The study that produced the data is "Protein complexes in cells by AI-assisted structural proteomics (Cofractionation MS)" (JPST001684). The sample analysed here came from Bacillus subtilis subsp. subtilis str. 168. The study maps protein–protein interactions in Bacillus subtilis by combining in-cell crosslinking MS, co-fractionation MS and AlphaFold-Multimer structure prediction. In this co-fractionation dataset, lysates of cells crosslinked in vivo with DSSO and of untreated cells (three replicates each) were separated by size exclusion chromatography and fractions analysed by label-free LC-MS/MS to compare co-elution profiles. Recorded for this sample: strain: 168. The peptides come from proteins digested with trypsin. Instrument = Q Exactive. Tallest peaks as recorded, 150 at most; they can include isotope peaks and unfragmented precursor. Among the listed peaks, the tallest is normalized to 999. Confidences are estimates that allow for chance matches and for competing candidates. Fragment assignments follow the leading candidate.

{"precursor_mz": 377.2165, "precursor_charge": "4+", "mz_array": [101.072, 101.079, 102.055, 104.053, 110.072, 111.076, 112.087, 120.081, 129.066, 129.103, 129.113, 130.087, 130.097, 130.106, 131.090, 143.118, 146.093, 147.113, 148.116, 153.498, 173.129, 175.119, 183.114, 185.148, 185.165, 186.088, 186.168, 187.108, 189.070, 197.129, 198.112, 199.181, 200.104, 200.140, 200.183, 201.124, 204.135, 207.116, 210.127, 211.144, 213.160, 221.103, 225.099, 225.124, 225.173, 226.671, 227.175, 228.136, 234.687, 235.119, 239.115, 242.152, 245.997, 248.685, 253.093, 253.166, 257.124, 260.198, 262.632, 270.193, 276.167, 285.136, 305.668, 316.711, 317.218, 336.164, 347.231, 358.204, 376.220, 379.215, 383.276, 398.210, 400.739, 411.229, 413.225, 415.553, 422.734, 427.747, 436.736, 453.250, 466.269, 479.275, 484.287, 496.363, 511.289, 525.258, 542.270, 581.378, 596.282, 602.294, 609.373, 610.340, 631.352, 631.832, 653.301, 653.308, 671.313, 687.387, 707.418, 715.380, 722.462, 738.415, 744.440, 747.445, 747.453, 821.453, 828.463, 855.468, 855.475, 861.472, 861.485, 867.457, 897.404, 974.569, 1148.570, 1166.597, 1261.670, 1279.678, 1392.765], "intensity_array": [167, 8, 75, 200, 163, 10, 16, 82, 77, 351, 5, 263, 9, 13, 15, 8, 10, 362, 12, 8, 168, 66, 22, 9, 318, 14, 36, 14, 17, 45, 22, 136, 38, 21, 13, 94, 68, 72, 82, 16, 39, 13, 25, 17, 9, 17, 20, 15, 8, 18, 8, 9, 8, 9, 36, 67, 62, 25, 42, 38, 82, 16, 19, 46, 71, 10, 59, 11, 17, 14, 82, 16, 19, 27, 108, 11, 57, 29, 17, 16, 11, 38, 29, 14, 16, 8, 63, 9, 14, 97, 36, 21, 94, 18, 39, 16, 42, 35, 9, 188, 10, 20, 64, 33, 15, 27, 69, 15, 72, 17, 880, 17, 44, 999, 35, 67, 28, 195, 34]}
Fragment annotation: y1 175.119 | y2 276.167 | y3 413.225 | y3 2+ 207.116 | y4 542.270 | y5 671.313 | y5 2+ 336.164 | y7 897.404 | y9 1166.597 | y10 1279.678 | y11 1392.765 | b2 227.175 | b4 496.363 | b4 2+ 248.685 | y3-H2O 2+ 198.112 | y4-H2O 2+ 262.632 | y5-H2O 653.301 | y9-H2O 1148.570 | y10-H2O 1261.670 | y10-NH3 2+ 631.832 | a2 199.181 | imm E 102.055 | imm H 110.072 | imm R-NH3 112.087 | imm R 129.113 | imm H iso1 111.076 | a2 iso1 200.183
Likeliest peptide: LIIRLPEEEHTR
How sure: 0.99
Modifications: none; Formula: C66H112N20O20; Calculated monoisotopic mass: 1504.8362 Da; Explained intensity: 18%; Bond coverage: 10 of 11; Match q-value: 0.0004; Source protein: Uncharacterized protein YpfA (ypfA, P38491); Position in protein: 151-162; Species: Bacillus subtilis; Measured neutral mass: 1504.837 Da; Order taken from the database: P6-E7